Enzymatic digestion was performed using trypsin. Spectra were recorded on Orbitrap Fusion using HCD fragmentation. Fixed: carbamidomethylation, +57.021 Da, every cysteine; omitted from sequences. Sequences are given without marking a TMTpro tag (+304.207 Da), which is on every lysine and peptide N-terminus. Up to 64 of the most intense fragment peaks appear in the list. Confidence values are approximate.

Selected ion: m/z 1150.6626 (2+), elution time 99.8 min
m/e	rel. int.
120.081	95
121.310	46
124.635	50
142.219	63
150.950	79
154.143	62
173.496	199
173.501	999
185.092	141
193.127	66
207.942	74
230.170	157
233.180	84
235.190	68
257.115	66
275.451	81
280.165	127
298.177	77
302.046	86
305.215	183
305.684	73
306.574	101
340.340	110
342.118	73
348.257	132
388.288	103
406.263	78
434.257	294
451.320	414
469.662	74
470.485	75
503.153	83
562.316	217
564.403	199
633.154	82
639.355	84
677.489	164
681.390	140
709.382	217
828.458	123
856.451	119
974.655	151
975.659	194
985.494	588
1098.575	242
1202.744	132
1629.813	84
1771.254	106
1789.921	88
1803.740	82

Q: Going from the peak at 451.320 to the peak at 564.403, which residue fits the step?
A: Delta = 113.083; match: leucine or isoleucine (L/I) (residue mass 113.084).

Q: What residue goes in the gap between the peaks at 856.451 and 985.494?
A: The match is glutamate (E): gap 129.043, residue mass 129.043.

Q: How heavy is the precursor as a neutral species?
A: 2299.311 Da. Working: subtract the proton mass 1.00728 from the m/z, then multiply by 2.

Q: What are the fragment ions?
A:
120.08 → imm(F)
185.09 → int(PS)
280.17 → int(PSI-H2O)
298.18 → int(PSI)
305.22 → whole tag
406.26 → a1
434.26 → b1
451.32 → y1
562.32 → b2
564.40 → y2
639.36 → int(PMPSII)
677.49 → y3
681.39 → a3
709.38 → b3
828.46 → a4
856.45 → b4
974.66 → y6
985.49 → b5
1098.58 → b6
1202.74 → y8

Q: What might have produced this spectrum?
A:
* EQFFEIPMPSIILK: 0.99

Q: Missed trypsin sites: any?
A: No.